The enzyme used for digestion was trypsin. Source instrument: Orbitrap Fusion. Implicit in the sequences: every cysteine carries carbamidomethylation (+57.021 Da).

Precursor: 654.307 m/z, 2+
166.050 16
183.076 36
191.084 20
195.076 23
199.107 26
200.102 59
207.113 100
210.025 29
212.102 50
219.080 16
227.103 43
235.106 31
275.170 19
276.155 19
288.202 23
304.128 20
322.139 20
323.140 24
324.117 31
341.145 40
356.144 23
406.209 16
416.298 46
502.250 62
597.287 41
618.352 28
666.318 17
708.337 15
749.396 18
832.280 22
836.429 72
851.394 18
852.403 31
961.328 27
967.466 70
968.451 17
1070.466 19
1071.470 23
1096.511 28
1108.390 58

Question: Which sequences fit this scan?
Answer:
- NPEMSMSDLRK | 99%

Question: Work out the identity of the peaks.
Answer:
416.298	y3
618.352	y5
749.396	y6
836.429	y7
967.466	y8
1096.511	y9
597.287	y10++
212.102	b2
341.145	b3
195.076	b2-NH3
324.117	b3-NH3